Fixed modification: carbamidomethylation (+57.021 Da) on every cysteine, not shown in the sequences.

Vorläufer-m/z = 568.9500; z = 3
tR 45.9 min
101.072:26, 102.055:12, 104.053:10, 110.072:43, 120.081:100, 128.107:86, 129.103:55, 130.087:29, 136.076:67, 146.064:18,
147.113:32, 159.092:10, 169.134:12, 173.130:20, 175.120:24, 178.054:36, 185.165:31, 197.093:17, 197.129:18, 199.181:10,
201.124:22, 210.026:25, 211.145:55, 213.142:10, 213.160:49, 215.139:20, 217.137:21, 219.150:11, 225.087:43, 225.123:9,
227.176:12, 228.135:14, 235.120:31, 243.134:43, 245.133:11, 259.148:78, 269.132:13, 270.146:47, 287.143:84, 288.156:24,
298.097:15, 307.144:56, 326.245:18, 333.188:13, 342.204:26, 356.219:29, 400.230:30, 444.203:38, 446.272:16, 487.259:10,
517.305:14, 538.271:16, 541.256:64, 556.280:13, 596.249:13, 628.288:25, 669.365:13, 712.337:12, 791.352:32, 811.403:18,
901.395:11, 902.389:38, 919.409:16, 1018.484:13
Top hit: [Acetyl]-LMISSIVQYSPHCK - 90%
Formula: C75H121N19O22S2 | Monoisotopic mass: 1703.8375 Da | Precursor error: -5.5 ppm | Share of listed intensity explained: 64% | Organism: Homo sapiens | Neutral mass: 1703.828 Da
Fragment assignments:
101.072:26 = imm. Q, 102.055:12 = ?, 104.053:10 = imm. M, 110.072:43 = imm. H, 120.081:100 = ?, 128.107:86 = a1, 129.103:55 = y1-H2O, 130.087:29 = y1-NH3, 136.076:67 = imm. Y, 146.064:18 = ?,
147.113:32 = y1, 159.092:10 = ?, 169.134:12 = ?, 173.130:20 = int. IS-CO, 175.120:24 = ?, 178.054:36 = ?, 185.165:31 = int. IV-CO, 197.093:17 = ?, 197.129:18 = ?, 199.181:10 = ?,
201.124:22 = int. IS, 210.026:25 = ?, 211.145:55 = ?, 213.142:10 = ?, 213.160:49 = int. IV, 215.139:20 = ?, 217.137:21 = int. MI-CO, 219.150:11 = ?, 225.087:43 = ?, 225.123:9 = ?,
227.176:12 = ?, 228.135:14 = int. VQ, 235.120:31 = int. PH, 243.134:43 = ?, 245.133:11 = int. MI, 259.148:78 = a2, 269.132:13 = b2-H2O, 270.146:47 = int. ISS-H2O, 287.143:84 = b2, 288.156:24 = int. ISS,
298.097:15 = int. HC, 307.144:56 = y2, 326.245:18 = ?, 333.188:13 = ?, 342.204:26 = ?, 356.219:29 = ?, 400.230:30 = b3, 444.203:38 = y3, 446.272:16 = ?, 487.259:10 = b4,
517.305:14 = ?, 538.271:16 = ?, 541.256:64 = y4, 556.280:13 = b5-H2O, 596.249:13 = ?, 628.288:25 = y5, 669.365:13 = b6-H2O, 712.337:12 = ?, 791.352:32 = y6, 811.403:18 = ?,
901.395:11 = y7-H2O, 902.389:38 = y7-NH3, 919.409:16 = y7, 1018.484:13 = y8

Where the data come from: The biological material was derived from Homo sapiens. Sample conditions: material: ejaculated spermatozoa. Peptides were generated by digestion with trypsin. Tandem mass spectra were obtained by HCD.